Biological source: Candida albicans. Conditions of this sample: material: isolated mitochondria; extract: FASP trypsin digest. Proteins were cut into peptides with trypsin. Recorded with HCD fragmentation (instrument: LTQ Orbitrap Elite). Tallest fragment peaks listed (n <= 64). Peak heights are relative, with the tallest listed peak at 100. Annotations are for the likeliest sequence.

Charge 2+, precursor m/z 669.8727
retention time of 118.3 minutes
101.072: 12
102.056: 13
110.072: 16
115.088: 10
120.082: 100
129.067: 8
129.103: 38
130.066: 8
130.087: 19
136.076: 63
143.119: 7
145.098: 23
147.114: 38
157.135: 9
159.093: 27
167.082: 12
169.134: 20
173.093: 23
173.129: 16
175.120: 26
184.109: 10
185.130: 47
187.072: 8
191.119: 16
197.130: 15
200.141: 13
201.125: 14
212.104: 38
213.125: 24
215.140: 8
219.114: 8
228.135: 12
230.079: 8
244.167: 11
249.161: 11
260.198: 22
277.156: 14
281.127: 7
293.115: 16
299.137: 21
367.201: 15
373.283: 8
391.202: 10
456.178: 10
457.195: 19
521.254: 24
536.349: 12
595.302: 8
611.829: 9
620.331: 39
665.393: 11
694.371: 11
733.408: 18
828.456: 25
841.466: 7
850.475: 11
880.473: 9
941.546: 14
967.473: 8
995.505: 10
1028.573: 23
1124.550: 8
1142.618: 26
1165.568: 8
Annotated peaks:
147.114  y1 +K
260.198  y2 +L
373.283  y3 +L
536.349  y4 +Y
665.393  y5 +E
828.456  y6 +Y
941.546  y7 +L
1028.573  y8 +S
1142.618  y9 +N
197.130  b2 +VP
129.103  y1-H2O
130.087  y1-NH3
611.829  y10-NH3²⁺
169.134  a2
281.127  int(PNS-H2O)
299.137  int(PNS)
456.178  int(YEY)
102.056  E immonium
136.076  Y immonium
Best hit: VPNSLYEYLLK (firm)
Modified residues: none
Chemical formula: C64H99N13O18
Share of listed intensity explained: 34%
Backbone bonds with an ion: 9 of 10
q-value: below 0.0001
Source protein: Fmp27p (CAALFM_C405590WA, A0A1D8PMC0)
Residues: 116-126
Species: Candida albicans
Order taken from the database: V1-P2